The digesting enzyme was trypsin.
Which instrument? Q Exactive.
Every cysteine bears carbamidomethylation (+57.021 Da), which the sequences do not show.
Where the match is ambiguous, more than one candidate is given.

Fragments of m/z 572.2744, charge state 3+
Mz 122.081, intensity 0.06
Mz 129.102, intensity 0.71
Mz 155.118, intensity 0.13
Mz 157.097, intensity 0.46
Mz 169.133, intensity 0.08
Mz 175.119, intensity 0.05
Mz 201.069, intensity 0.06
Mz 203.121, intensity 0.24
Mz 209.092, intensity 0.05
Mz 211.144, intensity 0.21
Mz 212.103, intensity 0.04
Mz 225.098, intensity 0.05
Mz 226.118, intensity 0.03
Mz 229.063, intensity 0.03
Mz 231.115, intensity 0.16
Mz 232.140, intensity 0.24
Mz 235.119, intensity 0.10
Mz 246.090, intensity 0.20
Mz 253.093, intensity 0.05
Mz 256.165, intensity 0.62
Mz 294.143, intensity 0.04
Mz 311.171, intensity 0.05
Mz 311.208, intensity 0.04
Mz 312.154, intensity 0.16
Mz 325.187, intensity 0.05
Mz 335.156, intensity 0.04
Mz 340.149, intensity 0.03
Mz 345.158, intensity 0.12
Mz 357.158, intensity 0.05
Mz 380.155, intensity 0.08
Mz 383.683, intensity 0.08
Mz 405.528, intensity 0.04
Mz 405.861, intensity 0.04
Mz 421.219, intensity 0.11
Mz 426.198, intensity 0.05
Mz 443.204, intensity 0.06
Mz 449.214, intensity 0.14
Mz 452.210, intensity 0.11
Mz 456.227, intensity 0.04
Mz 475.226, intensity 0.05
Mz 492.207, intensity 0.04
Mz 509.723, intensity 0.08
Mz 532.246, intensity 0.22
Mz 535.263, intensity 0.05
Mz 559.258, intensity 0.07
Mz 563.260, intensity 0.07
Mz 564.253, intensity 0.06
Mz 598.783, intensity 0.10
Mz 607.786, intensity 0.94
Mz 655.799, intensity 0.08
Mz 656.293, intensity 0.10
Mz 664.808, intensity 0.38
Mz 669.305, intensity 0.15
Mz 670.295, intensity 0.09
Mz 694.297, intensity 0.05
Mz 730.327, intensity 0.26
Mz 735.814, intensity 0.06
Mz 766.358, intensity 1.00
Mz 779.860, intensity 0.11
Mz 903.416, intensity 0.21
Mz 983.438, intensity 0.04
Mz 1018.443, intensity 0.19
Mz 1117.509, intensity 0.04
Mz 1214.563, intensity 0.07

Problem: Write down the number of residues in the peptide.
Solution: 17 residues long.

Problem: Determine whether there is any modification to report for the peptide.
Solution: No, there is none to report.

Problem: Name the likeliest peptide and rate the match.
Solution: GVVMNPVDHPHGGGEGR
Est. probability: 0.99

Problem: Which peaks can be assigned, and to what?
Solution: 129.102 = a2, 157.097 = b2, 175.119 = y1, 203.121 = internal VM-CO, 212.103 = internal NP, 225.098 = internal DH-CO, 231.115 = internal VM, 232.140 = y2, 235.119 = internal HP, 246.090 = internal MN, 253.093 = internal DH, 256.165 = b3, 311.171 = internal NPV, 312.154 = internal PVD, 335.156 = y7^2, 345.158 = internal VMN, 383.683 = y8^2, 426.198 = internal NPVD, 443.204 = y9-H2O^2, 449.214 = internal PVDH, 452.210 = y9^2, 475.226 = y5, 509.723 = y10^2, 532.246 = y6, 559.258 = y11^2, 598.783 = y12-H2O^2, 607.786 = y12^2, 655.799 = y13-H2O^2, 656.293 = y13-NH3^2, 664.808 = y13^2, 669.305 = y7, 730.327 = y14^2, 766.358 = y8, 779.860 = y15^2, 903.416 = y9, 1018.443 = y10, 1117.509 = y11, 1214.563 = y12

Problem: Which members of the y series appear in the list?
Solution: y1, y2, y5, y6, y7, y8, y9, y10, y11, y12, y13, y14 and y15.

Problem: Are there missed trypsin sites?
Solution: Zero missed sites.